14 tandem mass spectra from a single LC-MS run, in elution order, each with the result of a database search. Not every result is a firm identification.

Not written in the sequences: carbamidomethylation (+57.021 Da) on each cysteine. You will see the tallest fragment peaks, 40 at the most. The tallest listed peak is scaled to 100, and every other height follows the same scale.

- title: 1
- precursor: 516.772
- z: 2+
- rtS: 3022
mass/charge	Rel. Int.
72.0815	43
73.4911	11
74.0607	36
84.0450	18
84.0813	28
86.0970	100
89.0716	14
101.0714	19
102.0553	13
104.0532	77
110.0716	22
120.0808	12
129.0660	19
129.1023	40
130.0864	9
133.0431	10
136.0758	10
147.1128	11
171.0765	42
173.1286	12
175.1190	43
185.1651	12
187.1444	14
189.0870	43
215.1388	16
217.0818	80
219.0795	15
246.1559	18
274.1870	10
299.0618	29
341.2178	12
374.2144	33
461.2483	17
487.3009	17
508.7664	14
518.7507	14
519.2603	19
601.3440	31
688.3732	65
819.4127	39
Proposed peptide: QTLTEDAVR, uncertain
Peak annotations: 72.0815 is imm(V) | 74.0607 is imm(T) | 84.0450 is imm(E-H2O) | 86.0970 is imm(L/I) | 101.0714 is a1 | 102.0553 is imm(E) | 175.1190 is y1 | 274.1870 is y2

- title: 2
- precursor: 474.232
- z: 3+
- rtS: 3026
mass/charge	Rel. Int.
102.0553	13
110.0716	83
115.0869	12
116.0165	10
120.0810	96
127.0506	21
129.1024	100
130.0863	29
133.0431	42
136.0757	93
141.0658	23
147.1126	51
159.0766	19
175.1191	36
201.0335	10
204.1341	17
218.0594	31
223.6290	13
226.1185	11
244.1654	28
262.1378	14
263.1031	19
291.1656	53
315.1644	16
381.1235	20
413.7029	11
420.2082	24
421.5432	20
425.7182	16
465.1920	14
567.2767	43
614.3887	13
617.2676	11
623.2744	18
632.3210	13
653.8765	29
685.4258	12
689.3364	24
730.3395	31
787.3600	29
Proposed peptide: GTHFIELCCKR, probable
Matched intensity: 30%; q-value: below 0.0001
Peak annotations: 102.0553 is imm(E) | 110.0716 is imm(H) | 120.0810 is imm(F) | 133.0431 is imm(C(cam)) | 141.0658 is b2-H2O | 159.0766 is b2 | 175.1191 is y1 | 421.5432 is y9+++ | 623.2744 is y4

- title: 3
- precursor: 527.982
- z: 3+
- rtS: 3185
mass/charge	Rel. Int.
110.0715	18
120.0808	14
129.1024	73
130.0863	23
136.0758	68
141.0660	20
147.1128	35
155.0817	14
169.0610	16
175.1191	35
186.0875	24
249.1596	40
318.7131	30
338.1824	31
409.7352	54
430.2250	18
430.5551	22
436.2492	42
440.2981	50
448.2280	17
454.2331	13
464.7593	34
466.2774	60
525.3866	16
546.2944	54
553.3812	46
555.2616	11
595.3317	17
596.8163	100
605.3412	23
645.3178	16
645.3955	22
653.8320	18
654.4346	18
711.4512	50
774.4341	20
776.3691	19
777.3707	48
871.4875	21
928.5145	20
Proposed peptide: RIVALTGPEGLKAEK, secure
Matched intensity: 39%; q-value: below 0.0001
Peak annotations: 129.1024 is y1-H2O | 130.0863 is y1-NH3 | 147.1128 is y1 | 318.7131 is b6-H2O++ | 436.2492 is y8++ | 440.2981 is b4 | 464.7593 is y9++ | 525.3866 is a5 | 553.3812 is b5 | 645.3955 is y6 | 654.4346 is b6 | 711.4512 is b7 | 774.4341 is y7 | 871.4875 is y8 | 928.5145 is y9

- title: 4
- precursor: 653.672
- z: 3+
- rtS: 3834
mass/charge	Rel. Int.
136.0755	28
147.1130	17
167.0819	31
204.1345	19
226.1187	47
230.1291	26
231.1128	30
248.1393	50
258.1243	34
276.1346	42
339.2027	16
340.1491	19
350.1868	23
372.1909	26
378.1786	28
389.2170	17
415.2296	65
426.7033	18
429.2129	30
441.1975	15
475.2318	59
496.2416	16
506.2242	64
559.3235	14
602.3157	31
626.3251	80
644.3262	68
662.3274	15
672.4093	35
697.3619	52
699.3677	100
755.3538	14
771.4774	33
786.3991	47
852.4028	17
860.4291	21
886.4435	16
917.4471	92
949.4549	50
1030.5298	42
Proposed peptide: KPVAYLVCNQSPPSVDGK, probable
Matched intensity: 25%; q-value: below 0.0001
Peak annotations: 136.0755 is imm(Y) | 147.1130 is y1 | 204.1345 is y2 | 350.1868 is y7++ | 496.2416 is int(PPSVD) | 559.3235 is b5 | 602.3157 is y6 | 672.4093 is b6 | 699.3677 is y7 | 771.4774 is b7 | 786.3991 is y8

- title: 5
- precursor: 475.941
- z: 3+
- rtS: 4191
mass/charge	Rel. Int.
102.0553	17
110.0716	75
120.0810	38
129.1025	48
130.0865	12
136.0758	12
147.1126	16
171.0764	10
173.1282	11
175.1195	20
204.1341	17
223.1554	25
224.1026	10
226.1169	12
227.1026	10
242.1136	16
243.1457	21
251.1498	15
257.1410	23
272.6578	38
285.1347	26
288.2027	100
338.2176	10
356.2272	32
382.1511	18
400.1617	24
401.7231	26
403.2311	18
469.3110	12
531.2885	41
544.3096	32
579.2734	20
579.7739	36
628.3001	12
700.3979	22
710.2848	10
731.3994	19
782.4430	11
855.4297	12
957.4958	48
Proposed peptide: INKLPESLQDIR, secure
Matched intensity: 36%; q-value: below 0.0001
Peak annotations: 102.0553 is imm(E) | 175.1195 is y1 | 257.1410 is y4-H2O++ | 288.2027 is y2 | 338.2176 is b3-H2O | 356.2272 is b3 | 403.2311 is y3 | 469.3110 is b4 | 531.2885 is y4 | 731.3994 is y6 | 782.4430 is b7 | 957.4958 is y8

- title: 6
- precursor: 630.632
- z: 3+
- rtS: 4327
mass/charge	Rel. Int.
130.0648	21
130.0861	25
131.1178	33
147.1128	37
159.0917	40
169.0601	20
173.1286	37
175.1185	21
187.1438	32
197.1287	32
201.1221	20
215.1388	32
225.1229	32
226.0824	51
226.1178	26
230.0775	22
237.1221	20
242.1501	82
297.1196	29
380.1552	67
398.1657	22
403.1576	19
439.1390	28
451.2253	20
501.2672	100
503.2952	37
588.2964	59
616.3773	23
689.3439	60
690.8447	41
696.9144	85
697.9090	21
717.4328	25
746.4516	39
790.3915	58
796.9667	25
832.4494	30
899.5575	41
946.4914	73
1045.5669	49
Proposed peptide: IQWTDVGGDQTTSPQEK, probable
Matched intensity: 35%; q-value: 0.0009
Peak annotations: 130.0861 is y1-NH3 | 147.1128 is y1 | 159.0917 is imm(W) | 225.1229 is b2-NH3 | 230.0775 is int(GGD) | 242.1501 is b2 | 403.1576 is int(WTD) | 501.2672 is y4 | 588.2964 is y5 | 689.3439 is y6 | 790.3915 is y7

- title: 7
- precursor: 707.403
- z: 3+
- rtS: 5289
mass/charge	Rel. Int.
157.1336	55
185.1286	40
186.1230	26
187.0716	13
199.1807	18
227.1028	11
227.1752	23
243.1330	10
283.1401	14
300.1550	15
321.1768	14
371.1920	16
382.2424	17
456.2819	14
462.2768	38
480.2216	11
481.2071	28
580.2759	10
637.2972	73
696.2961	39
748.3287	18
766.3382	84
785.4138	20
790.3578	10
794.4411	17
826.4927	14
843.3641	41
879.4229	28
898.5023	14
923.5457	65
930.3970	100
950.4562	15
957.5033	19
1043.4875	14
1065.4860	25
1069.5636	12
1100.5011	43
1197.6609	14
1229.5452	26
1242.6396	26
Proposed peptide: RVETEGILNGKPPGVWLVR, probable
Matched intensity: 16%; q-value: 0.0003
Peak annotations: 462.2768 is y8++ | 785.4138 is b7 | 826.4927 is y7 | 898.5023 is b8 | 923.5457 is y8 | 1069.5636 is b10 | 1197.6609 is b11
Probably mixed in: GKPVPESVYVDAIEGVCSSK, charge 3, m/z 707.68; its peaks: 186.1230 is b2 | 321.1768 is y3 | 382.2424 is b4 | 481.2071 is y4 | 580.2759 is y5 | 637.2972 is y6 | 766.3382 is y7 | 794.4411 is b8 | 879.4229 is y8 | 950.4562 is y9 | 957.5033 is b9 | 1065.4860 is y10 | 1242.6396 is b12

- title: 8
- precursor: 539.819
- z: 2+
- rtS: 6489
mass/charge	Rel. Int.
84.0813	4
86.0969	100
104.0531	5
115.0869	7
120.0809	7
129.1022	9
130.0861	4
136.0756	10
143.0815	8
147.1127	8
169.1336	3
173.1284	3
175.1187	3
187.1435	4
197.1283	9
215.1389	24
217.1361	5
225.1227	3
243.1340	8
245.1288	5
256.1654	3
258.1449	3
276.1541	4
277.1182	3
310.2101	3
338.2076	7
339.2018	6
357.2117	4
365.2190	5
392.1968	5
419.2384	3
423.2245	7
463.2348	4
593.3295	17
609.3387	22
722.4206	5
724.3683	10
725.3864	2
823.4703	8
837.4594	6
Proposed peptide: AAITIPFFAK, secure
Matched intensity: 71%; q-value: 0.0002
Peak annotations: 84.0813 is imm(K-NH3) | 86.0969 is imm(L/I) | 115.0869 is a2 | 120.0809 is imm(F) | 129.1022 is y1-H2O | 130.0861 is y1-NH3 | 143.0815 is b2 | 147.1127 is y1 | 187.1435 is int(IT-CO) | 197.1283 is int(IT-H2O) | 215.1389 is int(IT) | 245.1288 is int(PF) | 256.1654 is b3 | 339.2018 is b4-H2O | 357.2117 is b4 | 365.2190 is y3 | 392.1968 is int(PFF) | 463.2348 is int(PFFA) | 609.3387 is y5 | 722.4206 is y6 | 823.4703 is y7

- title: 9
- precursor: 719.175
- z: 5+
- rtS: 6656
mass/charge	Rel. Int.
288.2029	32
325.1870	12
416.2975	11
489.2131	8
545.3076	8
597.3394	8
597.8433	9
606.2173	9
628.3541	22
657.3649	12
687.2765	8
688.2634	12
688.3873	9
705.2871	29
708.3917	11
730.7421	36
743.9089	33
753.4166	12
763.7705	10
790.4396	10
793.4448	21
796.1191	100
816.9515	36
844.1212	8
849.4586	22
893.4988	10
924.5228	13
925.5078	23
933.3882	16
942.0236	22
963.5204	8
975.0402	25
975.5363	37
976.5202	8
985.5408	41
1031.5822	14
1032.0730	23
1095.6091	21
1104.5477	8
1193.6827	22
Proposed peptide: SEMSGNVIDLCPVGALTSKPYAFVARPWELRK, probable
Matched intensity: 59%; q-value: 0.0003
Peak annotations: 325.1870 is int(PVGA) | 416.2975 is y3 | 606.2173 is b6 | 687.2765 is b7-H2O | 688.2634 is b7-NH3 | 705.2871 is b7 | 730.7421 is y19+++ | 763.7705 is y20+++ | 796.1191 is y21+++ | 816.9515 is y13++ | 849.4586 is y22+++ | 924.5228 is y15++ | 925.5078 is y24+++ | 933.3882 is b9 | 975.0402 is y16++ | 975.5363 is y16++ M+1 | 1031.5822 is y17++ | 1095.6091 is y19++ | 1193.6827 is y21++

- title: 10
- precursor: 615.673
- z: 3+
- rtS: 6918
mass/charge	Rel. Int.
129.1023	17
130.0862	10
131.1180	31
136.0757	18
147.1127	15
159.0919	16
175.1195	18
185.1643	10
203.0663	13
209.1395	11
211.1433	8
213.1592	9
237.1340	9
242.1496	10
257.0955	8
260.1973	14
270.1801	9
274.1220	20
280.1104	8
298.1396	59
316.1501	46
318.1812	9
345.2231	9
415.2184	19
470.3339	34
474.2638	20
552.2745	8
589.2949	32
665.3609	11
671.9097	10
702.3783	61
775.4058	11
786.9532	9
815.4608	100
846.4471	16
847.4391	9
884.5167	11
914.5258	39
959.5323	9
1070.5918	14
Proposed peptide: LCFGLALWNGKDPILK, probable
Matched intensity: 20%; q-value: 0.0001
Peak annotations: 129.1023 is y1-H2O | 130.0862 is y1-NH3 | 147.1127 is y1 | 159.0919 is imm(W) | 260.1973 is y2 | 274.1220 is b2 | 470.3339 is y4 | 775.4058 is b7 | 884.5167 is y8 | 1070.5918 is y9

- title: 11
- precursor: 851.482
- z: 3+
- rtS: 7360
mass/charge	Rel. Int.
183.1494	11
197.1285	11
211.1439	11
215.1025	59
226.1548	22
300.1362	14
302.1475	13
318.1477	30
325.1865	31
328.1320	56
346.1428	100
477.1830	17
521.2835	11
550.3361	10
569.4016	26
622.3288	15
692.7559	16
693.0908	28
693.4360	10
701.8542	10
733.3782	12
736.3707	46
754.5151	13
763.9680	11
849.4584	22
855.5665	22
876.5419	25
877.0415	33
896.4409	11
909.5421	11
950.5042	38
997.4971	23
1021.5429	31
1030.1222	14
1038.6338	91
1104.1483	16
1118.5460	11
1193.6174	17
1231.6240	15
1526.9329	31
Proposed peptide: (+42.01)-ATMMPLNPKPFLNSLTGKPVIIK, probable
Matched intensity: 64%; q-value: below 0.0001
Peak annotations: 183.1494 is int(PL-CO) | 197.1285 is int(PV) | 211.1439 is int(PL) | 215.1025 is b2 | 226.1548 is int(PK) | 318.1477 is a3 | 325.1865 is int(PLN) | 328.1320 is b3-H2O | 346.1428 is b3 | 477.1830 is b4 | 550.3361 is int(PLNPK) | 569.4016 is y5 | 754.5151 is y7 | 763.9680 is y14++ | 855.5665 is y8 | 876.5419 is y16++ | 877.0415 is y16++ M+1 | 1030.1222 is y19-NH3++ | 1038.6338 is y19++ | 1104.1483 is y20++ | 1526.9329 is y14

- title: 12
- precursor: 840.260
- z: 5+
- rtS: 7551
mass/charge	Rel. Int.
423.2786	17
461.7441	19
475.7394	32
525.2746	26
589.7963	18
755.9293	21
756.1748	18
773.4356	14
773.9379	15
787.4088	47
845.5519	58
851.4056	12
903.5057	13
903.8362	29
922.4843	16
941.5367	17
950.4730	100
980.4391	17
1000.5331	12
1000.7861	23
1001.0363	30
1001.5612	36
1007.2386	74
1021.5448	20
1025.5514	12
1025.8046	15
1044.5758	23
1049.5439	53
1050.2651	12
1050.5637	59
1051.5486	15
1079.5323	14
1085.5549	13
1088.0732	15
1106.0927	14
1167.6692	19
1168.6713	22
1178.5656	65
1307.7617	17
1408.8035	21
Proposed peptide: VVDRPGYYVEPTIVTGLKHDAEIVHTESFVPILYVLK, probable
Matched intensity: 53%; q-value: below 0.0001
Peak annotations: 423.2786 is y7++ | 475.7394 is b8++ | 525.2746 is b9++ | 589.7963 is b10++ | 773.4356 is y13++ | 773.9379 is y13++ M+1 | 787.4088 is b7 | 845.5519 is y7 | 903.5057 is y24+++ | 903.8362 is y24+++ M+1 | 922.4843 is a8 | 950.4730 is b8 | 1007.2386 is y27+++ | 1021.5448 is a9 | 1049.5439 is b9 | 1307.7617 is y11 | 1408.8035 is y12

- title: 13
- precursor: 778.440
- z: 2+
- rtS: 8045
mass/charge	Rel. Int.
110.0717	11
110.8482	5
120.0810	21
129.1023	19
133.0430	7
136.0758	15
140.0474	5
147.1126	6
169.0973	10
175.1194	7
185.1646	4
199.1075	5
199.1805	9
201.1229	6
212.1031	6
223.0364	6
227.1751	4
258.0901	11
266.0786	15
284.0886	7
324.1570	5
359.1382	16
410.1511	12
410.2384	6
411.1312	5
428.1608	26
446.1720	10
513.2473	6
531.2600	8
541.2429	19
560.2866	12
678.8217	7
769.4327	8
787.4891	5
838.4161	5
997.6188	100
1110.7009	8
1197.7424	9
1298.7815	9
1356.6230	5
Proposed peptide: CPTSIPLWLLLSR, secure
Matched intensity: 56%; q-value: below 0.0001
Peak annotations: 133.0430 is a1 | 175.1194 is y1 | 199.1075 is int(PT) | 199.1805 is int(LL-CO) | 201.1229 is int(SI) | 227.1751 is int(LL) | 258.0901 is b2 | 359.1382 is b3 | 428.1608 is b4-H2O | 446.1720 is b4 | 541.2429 is b5-H2O | 769.4327 is parent-H2O++ | 787.4891 is y6 | 997.6188 is y8 | 1110.7009 is y9 | 1197.7424 is y10 | 1298.7815 is y11

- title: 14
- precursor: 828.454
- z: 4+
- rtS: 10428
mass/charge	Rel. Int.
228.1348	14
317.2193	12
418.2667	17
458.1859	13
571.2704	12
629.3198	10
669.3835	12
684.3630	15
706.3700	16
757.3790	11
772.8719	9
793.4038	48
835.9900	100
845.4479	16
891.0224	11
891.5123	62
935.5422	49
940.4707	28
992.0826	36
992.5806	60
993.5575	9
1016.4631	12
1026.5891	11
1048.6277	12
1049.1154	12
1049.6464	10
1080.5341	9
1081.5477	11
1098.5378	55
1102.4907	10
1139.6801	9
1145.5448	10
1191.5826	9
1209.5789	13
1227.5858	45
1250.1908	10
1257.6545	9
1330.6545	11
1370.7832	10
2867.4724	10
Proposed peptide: NLDDIIEECLLLAQPLLAHIHCLVVTLGK, probable
Matched intensity: 54%; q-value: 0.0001
Peak annotations: 228.1348 is b2 | 317.2193 is y3 | 418.2667 is y4 | 458.1859 is b4 | 571.2704 is b5 | 684.3630 is b6 | 835.9900 is y15++ | 891.0224 is y16-H2O++ | 891.5123 is y16-NH3++ | 935.5422 is y17++ | 992.0826 is y18++ | 992.5806 is y18++ M+1 | 1026.5891 is y9 | 1048.6277 is y19++ | 1102.4907 is b9 | 1139.6801 is y10 | 1370.7832 is y24++

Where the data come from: Sample: Nematostella vectensis. Peptides were generated by digestion with trypsin. Acquisition: HCD on Q Exactive.